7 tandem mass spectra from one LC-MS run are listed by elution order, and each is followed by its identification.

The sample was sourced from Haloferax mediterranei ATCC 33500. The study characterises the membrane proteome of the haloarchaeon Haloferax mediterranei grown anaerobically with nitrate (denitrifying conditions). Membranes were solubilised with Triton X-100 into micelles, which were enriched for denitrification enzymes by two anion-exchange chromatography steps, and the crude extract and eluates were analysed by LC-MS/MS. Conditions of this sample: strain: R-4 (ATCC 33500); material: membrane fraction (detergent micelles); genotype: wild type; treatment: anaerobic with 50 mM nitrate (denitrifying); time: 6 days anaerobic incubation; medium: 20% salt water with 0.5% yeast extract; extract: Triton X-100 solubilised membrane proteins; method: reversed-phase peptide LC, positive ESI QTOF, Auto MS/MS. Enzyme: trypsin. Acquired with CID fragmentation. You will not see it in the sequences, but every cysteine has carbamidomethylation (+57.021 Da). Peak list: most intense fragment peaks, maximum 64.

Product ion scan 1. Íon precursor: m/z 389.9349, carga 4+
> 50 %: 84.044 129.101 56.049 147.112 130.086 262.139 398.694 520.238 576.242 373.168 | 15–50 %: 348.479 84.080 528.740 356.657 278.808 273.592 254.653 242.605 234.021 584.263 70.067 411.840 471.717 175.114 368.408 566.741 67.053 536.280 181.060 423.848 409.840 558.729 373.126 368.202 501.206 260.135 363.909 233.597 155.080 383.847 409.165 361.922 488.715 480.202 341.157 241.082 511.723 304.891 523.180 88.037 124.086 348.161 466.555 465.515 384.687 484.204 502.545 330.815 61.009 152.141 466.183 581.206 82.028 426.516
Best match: LREHMEENQQDK (0.90)
Elemental formula: C62H101N21O24S; Share of listed intensity explained: 30%; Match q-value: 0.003
Interpreted peaks:
84.044: imm E-H2O
84.080: imm K-NH3
129.101: y1-H2O
130.086: y1-NH3
147.112: y1
260.135: b4-NH3++
262.139: y2
373.168: y3-NH3
398.694: b6++
511.723: b8-NH3++
520.238: b8++
584.263: b9++

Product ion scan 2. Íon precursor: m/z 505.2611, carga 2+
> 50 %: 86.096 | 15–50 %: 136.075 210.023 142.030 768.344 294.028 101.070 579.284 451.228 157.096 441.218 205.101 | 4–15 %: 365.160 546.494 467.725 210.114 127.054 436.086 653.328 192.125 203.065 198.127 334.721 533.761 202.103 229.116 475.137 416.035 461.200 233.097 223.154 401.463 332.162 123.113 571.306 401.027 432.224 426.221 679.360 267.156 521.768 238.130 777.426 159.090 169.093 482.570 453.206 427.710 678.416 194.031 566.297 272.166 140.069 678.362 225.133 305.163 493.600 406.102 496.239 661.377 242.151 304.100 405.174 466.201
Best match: TMVVQEFR (0.90)
Elemental formula: C44H72N12O13S; Share of listed intensity explained: 14%; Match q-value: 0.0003
Interpreted peaks:
101.070: imm Q
205.101: a2
233.097: b2
305.163: y2-NH3
332.162: b3
451.228: y3
579.284: y4
678.362: y5
777.426: y6

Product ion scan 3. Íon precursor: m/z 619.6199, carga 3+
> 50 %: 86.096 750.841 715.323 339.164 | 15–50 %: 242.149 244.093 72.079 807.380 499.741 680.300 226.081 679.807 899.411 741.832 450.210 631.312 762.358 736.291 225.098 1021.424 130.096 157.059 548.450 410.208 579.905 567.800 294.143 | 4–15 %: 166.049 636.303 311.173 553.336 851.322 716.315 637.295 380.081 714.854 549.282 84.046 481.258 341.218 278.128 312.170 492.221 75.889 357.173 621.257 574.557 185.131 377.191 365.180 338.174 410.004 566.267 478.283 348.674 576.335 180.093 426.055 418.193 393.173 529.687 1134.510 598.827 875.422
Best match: ENIAASHIGLDDEDMAR (0.99)
Elemental formula: C75H121N23O30S; Share of listed intensity explained: 47%; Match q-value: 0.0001
Interpreted peaks:
84.046: imm E-H2O
86.096: imm L/I
225.098: internal SH
226.081: b2-H2O
244.093: b2
339.164: b3-H2O
357.173: b3
377.191: y3
410.208: b4-H2O
492.221: y4
621.257: y5
679.807: y12++
715.323: y13++
736.291: y6
741.832: y14-H2O++
750.841: y14++
807.380: y15++
851.322: y7
875.422: b9-H2O
1021.424: y9
1134.510: y10

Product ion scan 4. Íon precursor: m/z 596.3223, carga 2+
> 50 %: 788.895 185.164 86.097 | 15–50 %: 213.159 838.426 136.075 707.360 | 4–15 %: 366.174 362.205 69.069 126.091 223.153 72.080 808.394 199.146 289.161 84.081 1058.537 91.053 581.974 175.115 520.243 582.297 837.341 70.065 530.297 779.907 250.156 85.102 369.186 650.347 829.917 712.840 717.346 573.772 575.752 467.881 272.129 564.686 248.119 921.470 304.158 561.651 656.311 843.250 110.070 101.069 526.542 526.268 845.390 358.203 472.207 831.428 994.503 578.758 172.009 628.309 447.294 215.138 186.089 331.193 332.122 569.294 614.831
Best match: VVYLGGLGEER (0.90)
Elemental formula: C53H86N14O17; Share of listed intensity explained: 19%; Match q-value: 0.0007
Interpreted peaks:
72.080: imm V
86.097: imm L/I
136.075: imm Y
199.146: b2
304.158: y2
362.205: b3
472.207: y4-H2O
717.346: y7

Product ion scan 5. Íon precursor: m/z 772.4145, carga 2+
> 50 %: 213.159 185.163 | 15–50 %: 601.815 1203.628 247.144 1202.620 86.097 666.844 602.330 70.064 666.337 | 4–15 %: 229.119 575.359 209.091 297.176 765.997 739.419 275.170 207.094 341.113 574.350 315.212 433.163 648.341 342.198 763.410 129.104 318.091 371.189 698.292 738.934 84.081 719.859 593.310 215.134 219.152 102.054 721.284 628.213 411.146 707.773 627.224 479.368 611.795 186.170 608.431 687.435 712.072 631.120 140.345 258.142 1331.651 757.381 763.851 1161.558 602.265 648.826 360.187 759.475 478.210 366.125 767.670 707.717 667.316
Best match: IVEPDSDTISLVQK (0.90)
Elemental formula: C67H114N16O25; Share of listed intensity explained: 52%; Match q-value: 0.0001
Interpreted peaks:
70.064: imm P
84.081: imm K-NH3
86.097: imm L/I
102.054: imm E
185.163: a2
213.159: b2
229.119: internal VE
258.142: y2-NH3
275.170: y2
318.091: internal DSD
342.198: b3
574.350: y5
593.310: y11-NH3++
601.815: y11++
666.337: y12++
666.844: y12++ isotope
687.435: y6
763.410: prec-H2O++
1202.620: y11
1203.628: y11 isotope
1331.651: y12

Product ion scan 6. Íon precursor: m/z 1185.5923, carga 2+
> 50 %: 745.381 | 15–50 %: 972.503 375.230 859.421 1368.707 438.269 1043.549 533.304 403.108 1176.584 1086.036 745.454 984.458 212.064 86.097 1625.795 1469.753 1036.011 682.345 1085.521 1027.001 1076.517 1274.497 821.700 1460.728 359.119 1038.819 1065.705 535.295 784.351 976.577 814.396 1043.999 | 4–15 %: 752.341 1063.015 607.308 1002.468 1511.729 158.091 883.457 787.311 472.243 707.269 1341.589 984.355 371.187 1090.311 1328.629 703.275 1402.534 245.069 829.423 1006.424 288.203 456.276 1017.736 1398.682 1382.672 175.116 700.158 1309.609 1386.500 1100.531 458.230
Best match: TVVGVDENSTPDIALNPDSASLR (0.99)
Elemental formula: C99H164N28O39; Share of listed intensity explained: 57%; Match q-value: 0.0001
Interpreted peaks:
86.097: imm L/I
158.091: y1-NH3
175.116: y1
288.203: y2
359.119: internal DEN
375.230: y3
438.269: b5-H2O
456.276: b5
533.304: y5
682.345: b7-H2O
745.381: y7
814.396: b8
859.421: y8
972.503: y9
984.458: b10-H2O
1002.468: b10
1027.001: y20-H2O++
1036.011: y20++
1043.549: y10
1076.517: y21-H2O++
1085.521: y21++
1176.584: prec-H2O++
1309.609: b13-H2O
1368.707: y13
1398.682: b14
1469.753: y14
1511.729: b15
1625.795: b16

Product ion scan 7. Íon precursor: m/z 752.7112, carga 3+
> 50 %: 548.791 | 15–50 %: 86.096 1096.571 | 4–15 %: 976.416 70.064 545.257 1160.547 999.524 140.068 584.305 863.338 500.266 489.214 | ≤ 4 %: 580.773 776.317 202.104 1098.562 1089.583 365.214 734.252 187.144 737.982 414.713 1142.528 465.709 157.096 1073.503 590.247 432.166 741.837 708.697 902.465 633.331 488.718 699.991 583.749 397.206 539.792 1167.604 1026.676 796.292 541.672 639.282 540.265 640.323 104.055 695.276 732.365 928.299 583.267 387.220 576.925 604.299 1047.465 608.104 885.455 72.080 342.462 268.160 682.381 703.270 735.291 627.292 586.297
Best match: SPEEFSGEILAPPGLQETAQR (0.90)
Elemental formula: C98H154N26O35; Share of listed intensity explained: 72%; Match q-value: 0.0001
Interpreted peaks:
70.064: imm P
86.096: imm L/I
157.096: a2
365.214: internal PPGL
414.713: y7-NH3++
500.266: y9++
539.792: y10-H2O++
548.791: y10++
584.305: y11++
586.297: y5-H2O
590.247: b5
604.299: y5
732.365: y6
863.338: b8
885.455: y8-NH3
902.465: y8
976.416: b9
999.524: y9
1096.571: y10
1142.528: b11-H2O
1160.547: b11
1167.604: y11